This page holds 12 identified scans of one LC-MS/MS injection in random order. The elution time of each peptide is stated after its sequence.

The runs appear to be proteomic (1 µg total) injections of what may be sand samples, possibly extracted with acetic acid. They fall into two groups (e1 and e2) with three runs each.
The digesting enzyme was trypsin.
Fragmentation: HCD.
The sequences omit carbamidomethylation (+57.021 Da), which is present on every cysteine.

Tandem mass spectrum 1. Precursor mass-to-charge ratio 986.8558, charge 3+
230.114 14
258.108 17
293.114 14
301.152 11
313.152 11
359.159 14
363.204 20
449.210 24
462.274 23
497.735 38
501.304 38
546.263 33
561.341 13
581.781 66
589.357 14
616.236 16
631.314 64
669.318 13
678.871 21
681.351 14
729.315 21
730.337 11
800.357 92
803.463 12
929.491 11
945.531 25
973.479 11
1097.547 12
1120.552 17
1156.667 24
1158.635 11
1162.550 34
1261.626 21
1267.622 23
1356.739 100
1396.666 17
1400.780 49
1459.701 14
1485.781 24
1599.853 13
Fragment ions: 589.357: y5, 945.531: y8, 1158.635: y10, 1356.739: y12, 678.871: y12^2, 1485.781: y13, 616.236: b5, 729.315: b6, 800.357: b7, 449.210: b8^2, 497.735: b9^2, 546.263: b10^2, 1162.550: b11, 581.781: b11^2, 1261.626: b12, 631.314: b12^2, 230.114: int(EQ-CO), 258.108: int(EQ), 313.152: int(PTN), 363.204: int(APPP), 462.274: int(PPPAV), 561.341: int(PPPAVV), 669.318: int(PTNVEQ)
Sequence: DESHFIAPPPAVVLEPTNVEQVSEILK
Reliability: 0.99
Could also be: none
Probably co-isolated: YEATLEFFDEIDPASVK [z=2] - 293.114: b2, 501.304: y5, 973.479: y9, 1120.552: y10, 1267.622: y11, 1396.666: y12
Retention time: 76.1 min

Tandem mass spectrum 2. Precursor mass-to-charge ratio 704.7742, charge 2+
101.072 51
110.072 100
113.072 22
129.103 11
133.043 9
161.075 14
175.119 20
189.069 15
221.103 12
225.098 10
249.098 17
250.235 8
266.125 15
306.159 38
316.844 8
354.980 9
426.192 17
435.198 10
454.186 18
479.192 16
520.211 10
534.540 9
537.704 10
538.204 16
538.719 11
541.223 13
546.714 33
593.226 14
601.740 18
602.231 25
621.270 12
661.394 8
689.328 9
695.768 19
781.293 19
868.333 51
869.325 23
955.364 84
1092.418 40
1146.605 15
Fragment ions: 175.119: y1, 306.159: y2, 435.198: y3, 621.270: y5, 781.293: y6, 868.333: y7, 955.364: y8, 1092.418: y9, 546.714: y9^2, 189.069: b2, 454.186: b4, 541.223: b5, 537.704: y9-H2O^2, 538.204: y9-NH3^2, 601.740: y10-H2O^2, 602.231: y10-NH3^2, 161.075: a2, 426.192: a4, 695.768: prec-H2O^2, 225.098: int(HS), 266.125: int(QH), 101.072: immonium Q, 110.072: immonium H, 133.043: immonium C(cam)
Sequence: GMQHSSCGEEMR
Reliability: 0.99
Could also be: none
Retention time: 9.0 min

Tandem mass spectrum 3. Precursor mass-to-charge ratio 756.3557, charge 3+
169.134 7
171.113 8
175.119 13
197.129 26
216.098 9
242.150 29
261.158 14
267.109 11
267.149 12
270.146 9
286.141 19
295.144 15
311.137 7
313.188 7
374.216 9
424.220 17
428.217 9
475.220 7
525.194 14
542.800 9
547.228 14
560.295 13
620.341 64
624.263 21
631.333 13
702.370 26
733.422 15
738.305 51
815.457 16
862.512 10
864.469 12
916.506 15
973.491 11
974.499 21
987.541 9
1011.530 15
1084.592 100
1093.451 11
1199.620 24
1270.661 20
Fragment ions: 261.158: y2, 424.220: y3, 620.341: y5, 733.422: y6, 864.469: y7, 1011.530: y8, 267.109: b2, 525.194: b4, 624.263: b5, 738.305: b6, 1093.451: b10, 547.228: b10^2
Sequence: HEEEVNPSNGYFMIPVYNK
Reliability: 0.99
Could also be: none
Probably co-isolated: AAVADPATLAAWAQR [z=2] - 175.119: y1, 242.150: b3, 313.188: b4, 374.216: y3, 428.217: b5, 560.295: y4, 631.333: y5, 702.370: y6, 815.457: y7, 916.506: y8, 987.541: y9, 1084.592: y10, 1199.620: y11, 1270.661: y12
Retention time: 54.6 min

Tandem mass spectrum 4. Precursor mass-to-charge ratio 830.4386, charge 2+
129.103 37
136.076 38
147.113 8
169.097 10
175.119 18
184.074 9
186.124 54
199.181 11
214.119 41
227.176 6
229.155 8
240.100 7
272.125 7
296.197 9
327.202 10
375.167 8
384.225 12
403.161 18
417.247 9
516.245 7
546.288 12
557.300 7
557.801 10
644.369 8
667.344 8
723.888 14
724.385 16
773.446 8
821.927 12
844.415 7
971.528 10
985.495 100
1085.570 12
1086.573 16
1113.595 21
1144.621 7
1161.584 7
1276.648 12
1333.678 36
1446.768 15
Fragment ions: 175.119: y1, 417.247: y3, 546.288: y4, 985.495: y8, 1113.595: y9, 557.300: y9^2, 1276.648: y10, 1333.678: y11, 667.344: y11^2, 1446.768: y12, 723.888: y12^2, 214.119: b2, 327.202: b3, 384.225: b4, 557.801: b10^2, 186.124: a2, 821.927: prec-NH3^2, 136.076: immonium Y, 724.385: y12^2 13C
Sequence: NVLGYKPNLDELER
Reliability: 0.99
Could also be: none
Retention time: 45.7 min

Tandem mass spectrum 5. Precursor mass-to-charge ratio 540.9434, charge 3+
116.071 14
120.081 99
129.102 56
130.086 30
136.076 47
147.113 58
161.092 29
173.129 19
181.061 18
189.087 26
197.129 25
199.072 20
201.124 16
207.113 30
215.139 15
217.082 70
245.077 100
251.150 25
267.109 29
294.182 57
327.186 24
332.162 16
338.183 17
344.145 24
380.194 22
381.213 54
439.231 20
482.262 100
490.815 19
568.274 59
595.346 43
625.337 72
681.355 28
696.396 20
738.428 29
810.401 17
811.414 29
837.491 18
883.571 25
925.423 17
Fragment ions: 147.113: y1, 294.182: y2, 381.213: y3, 482.262: y4, 595.346: y5, 696.396: y6, 811.414: y7, 189.087: b2, 439.231: b4, 568.274: b5, 681.355: b6, 810.401: b7, 925.423: b8, 129.102: y1-H2O, 130.086: y1-NH3, 161.092: a2, 173.129: int(SI-CO), 197.129: int(TL-H2O), 199.072: int(DT-H2O), 201.124: int(SI), 215.139: int(TL), 217.082: int(DT), 245.077: int(ED), 251.150: int(IH), 267.109: int(HE), 338.183: int(SIH), 380.194: int(IHE), 120.081: immonium F
Sequence: TSIHELEDTLTSFK
Reliability: 0.99
Could also be: none
Retention time: 60.0 min

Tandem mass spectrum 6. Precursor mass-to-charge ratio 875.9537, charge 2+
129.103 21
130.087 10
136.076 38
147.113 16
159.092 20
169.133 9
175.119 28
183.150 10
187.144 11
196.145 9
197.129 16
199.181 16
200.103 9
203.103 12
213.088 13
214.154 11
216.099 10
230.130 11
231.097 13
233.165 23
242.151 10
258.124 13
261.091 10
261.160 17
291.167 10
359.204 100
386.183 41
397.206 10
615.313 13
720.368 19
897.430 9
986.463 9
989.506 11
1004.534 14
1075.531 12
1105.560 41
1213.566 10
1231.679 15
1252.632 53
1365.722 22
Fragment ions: 175.119: y1, 359.204: y3, 720.368: y6, 1105.560: y10, 1252.632: y11, 1365.722: y12, 258.124: b2, 386.183: b3, 230.130: a2, 200.103: int(AQ), 213.088: int(DP), 214.154: int(QI-CO), 233.165: int(IF-CO), 242.151: int(QI), 261.160: int(IF), 159.092: immonium W
Sequence: WAQIFTQGVVFDPSR
Reliability: 0.99
Could also be: none
Retention time: 67.6 min

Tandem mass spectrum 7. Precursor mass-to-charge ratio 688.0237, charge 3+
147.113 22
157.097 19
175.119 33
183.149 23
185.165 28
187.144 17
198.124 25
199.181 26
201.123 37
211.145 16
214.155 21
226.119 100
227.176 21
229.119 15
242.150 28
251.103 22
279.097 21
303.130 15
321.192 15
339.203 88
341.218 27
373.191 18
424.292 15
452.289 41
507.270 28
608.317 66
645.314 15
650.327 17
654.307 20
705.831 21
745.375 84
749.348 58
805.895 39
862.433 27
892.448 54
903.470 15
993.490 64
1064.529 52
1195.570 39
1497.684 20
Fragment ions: 175.119: y1, 507.270: y4, 608.317: y5, 745.375: y6, 373.191: y6^2, 892.448: y7, 993.490: y8, 1064.529: y9, 1195.570: y10, 705.831: y12^2, 1497.684: y13, 749.348: y13^2, 805.895: y14^2, 862.433: y15^2, 650.327: y17^3, 211.145: b2, 339.203: b3, 452.289: b4, 321.192: b3-H2O, 183.149: a2, 424.292: a4, 198.124: int(PQ-CO), 199.181: int(LI-CO), 201.123: int(IS), 214.155: int(QL-CO), 226.119: int(PQ), 227.176: int(LI), 242.150: int(QL), 303.130: int(SSQ)
Sequence: LPQLISSQMATFHTFNAR
Reliability: 0.99
Could also be: none
Retention time: 59.7 min

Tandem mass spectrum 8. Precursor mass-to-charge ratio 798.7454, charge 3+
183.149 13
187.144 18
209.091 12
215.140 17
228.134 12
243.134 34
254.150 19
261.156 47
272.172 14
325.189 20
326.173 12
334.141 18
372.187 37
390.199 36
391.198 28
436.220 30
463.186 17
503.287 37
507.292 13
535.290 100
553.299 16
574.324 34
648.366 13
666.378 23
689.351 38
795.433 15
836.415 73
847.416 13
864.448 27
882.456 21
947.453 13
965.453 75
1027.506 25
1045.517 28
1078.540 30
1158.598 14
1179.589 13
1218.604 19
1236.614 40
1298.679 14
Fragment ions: 261.156: y2, 390.199: y3, 503.287: y4, 574.324: y5, 689.351: y6, 836.415: y7, 965.453: y8, 1078.540: y9, 1179.589: y10, 1236.614: y11, 553.299: b5, 666.378: b6, 795.433: b7, 882.456: b8, 1045.517: b9, 1158.598: b10, 372.187: y3-H2O, 947.453: y8-H2O, 1218.604: y11-H2O, 209.091: b2-H2O, 436.220: b4-H2O, 535.290: b5-H2O, 648.366: b6-H2O, 864.448: b8-H2O, 1027.506: b9-H2O, 1298.679: b12-H2O, 187.144: int(TL-CO), 215.140: int(TL), 228.134: int(LN), 243.134: int(LE), 325.189: int(PLN), 334.141: int(FDA), 463.186: int(EFDA)
Sequence: EPLNVLESYLGTLEFDAIENK
Reliability: 0.99
Could also be: none
Retention time: 98.7 min

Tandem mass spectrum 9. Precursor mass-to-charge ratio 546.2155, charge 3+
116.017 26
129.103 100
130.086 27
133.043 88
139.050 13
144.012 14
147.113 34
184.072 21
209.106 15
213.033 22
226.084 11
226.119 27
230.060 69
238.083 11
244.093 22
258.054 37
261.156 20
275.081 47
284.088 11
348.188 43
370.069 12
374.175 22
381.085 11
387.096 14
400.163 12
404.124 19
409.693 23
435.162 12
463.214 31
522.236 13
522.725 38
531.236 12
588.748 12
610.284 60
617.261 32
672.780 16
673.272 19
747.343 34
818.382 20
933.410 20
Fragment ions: 147.113: y1, 261.156: y2, 348.188: y3, 463.214: y4, 610.284: y5, 747.343: y6, 374.175: y6^2, 818.382: y7, 409.693: y7^2, 933.410: y8, 531.236: y9^2, 588.748: y10^2, 617.261: y11^2, 275.081: b2, 404.124: b3, 129.103: y1-H2O, 130.086: y1-NH3, 522.236: y9-H2O^2, 522.725: y9-NH3^2, 672.780: y12-H2O^2, 673.272: y12-NH3^2, 258.054: b2-NH3, 387.096: b3-NH3, 133.043: a1, 226.084: int(NE-H2O), 244.093: int(NE), 400.163: int(HFD)
Sequence: CNEGDQDAHFDSNK
Reliability: 0.99
Could also be: none
Retention time: 11.1 min

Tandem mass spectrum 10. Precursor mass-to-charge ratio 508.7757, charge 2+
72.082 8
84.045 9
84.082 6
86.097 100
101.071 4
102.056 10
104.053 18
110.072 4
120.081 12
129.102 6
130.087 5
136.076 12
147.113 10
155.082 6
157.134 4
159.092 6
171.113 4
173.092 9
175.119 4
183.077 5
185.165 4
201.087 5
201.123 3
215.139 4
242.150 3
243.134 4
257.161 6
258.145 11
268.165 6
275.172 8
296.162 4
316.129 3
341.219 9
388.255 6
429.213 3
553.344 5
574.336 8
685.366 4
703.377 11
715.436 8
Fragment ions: 147.113: y1, 275.172: y2, 388.255: y3, 574.336: y4, 703.377: y5, 201.087: b2, 129.102: y1-H2O, 130.087: y1-NH3, 257.161: y2-H2O, 258.145: y2-NH3, 685.366: y5-H2O, 183.077: b2-H2O, 296.162: b3-H2O, 102.056: a1, 173.092: a2, 215.139: int(IE-CO), 242.150: int(LQ), 243.134: int(IE), 316.129: int(EW), 429.213: int(IEW), 84.045: immonium E-H2O, 84.082: immonium K-NH3, 86.097: immonium L/I, 101.071: immonium Q, 159.092: immonium W
Sequence: EAIEWLQK
Reliability: 0.99
Could also be: none
Retention time: 41.3 min

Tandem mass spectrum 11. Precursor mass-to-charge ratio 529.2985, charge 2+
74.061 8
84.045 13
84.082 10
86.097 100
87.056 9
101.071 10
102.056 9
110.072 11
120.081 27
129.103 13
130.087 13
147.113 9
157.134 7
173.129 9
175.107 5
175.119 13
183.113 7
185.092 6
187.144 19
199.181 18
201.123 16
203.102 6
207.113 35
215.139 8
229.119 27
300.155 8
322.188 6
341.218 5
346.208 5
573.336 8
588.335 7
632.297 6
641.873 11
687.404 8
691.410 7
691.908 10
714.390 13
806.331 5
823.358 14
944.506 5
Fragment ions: 147.113: y1, 346.208: y3, 588.335: y5, 687.404: y6, 944.506: y9, 229.119: b2, 300.155: b3, 129.103: y1-H2O, 130.087: y1-NH3, 201.123: a2, 84.045: immonium E-H2O, 84.082: immonium K-NH3, 86.097: immonium L/I, 101.071: immonium Q, 102.056: immonium E
Sequence: LDAAVELAQK
Reliability: 0.99
Could also be: none
Retention time: 28.5 min

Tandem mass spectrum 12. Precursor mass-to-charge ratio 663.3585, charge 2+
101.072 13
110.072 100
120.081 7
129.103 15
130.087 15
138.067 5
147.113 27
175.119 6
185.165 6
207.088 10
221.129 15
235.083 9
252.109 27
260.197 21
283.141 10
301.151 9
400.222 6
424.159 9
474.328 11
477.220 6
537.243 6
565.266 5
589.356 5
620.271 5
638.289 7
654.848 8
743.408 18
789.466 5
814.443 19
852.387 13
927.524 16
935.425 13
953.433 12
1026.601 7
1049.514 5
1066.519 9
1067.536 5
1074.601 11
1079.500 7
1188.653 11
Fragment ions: 147.113: y1, 260.197: y2, 474.328: y4, 589.356: y5, 789.466: y7, 1074.601: y10, 1188.653: y11, 252.109: b2, 424.159: b4, 537.243: b5, 638.289: b6, 852.387: b8, 953.433: b9, 477.220: b9^2, 1066.519: b10, 129.103: y1-H2O, 130.087: y1-NH3, 235.083: b2-NH3, 935.425: b9-H2O, 654.848: prec-NH3^2, 110.072: immonium H
Sequence: HNGDLTVDTIIK
Reliability: 0.99
Could also be: none
Retention time: 35.3 min